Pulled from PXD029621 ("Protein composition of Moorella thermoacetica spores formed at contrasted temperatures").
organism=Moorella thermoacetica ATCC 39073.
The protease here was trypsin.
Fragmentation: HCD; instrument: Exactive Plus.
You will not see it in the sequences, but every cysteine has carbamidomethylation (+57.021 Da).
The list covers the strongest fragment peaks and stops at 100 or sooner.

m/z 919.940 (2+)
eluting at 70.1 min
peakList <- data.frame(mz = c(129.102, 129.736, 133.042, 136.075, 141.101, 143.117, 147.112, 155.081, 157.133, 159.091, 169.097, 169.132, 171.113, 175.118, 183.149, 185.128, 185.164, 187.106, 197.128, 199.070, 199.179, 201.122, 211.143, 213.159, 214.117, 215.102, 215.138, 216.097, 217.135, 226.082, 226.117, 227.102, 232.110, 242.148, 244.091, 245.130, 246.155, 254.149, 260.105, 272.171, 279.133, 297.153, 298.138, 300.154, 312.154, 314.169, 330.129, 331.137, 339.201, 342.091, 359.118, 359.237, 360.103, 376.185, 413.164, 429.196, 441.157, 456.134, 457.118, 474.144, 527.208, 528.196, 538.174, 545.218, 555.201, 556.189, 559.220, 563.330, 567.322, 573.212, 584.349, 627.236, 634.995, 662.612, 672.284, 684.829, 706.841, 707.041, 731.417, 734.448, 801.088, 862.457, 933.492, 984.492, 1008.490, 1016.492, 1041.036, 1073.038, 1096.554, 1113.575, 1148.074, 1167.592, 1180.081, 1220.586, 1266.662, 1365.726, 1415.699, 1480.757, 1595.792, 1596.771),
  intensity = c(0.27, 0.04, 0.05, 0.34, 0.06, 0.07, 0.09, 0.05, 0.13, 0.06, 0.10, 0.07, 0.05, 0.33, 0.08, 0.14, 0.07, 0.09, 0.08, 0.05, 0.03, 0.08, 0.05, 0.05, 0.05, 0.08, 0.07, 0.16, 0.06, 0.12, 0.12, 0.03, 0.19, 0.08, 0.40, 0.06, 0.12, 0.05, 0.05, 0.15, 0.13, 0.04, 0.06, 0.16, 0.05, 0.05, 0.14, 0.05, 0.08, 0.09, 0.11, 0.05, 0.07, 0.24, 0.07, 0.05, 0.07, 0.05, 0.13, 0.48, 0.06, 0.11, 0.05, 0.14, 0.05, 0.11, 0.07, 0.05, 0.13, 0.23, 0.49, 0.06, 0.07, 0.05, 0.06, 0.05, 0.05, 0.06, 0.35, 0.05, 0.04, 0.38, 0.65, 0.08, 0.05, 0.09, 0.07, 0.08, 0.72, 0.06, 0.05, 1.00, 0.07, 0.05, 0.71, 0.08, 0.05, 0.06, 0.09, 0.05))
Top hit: NEDDVVAYAMFPQIAR (0.99)
Mods: none
Fragment assignments:
mz,ion
136.075,imm Y
143.117,VA-CO internal
157.133,IA-CO internal
171.113,VA internal
175.118,y1
185.128,IA internal
187.106,DV-CO internal
215.102,DV internal
216.097,a2
226.082,b2-H2O
226.117,PQ internal
242.148,QI internal
244.091,b2
246.155,y2
314.169,DVV internal
330.129,DDV internal
339.201,PQI internal
342.091,b3-NH3
359.118,b3
359.237,y3
360.103,EDD internal
429.196,DDVV internal
456.134,b4-H2O
457.118,b4-NH3
474.144,b4
545.218,a5
555.201,b5-H2O
556.189,b5-NH3
567.322,y5-NH3
573.212,b5
584.349,y5
672.284,b6
731.417,y6
862.457,y7
933.492,y8
1096.554,y9
1167.592,y10
1266.662,y11
1365.726,y12
1480.757,y13
1595.792,y14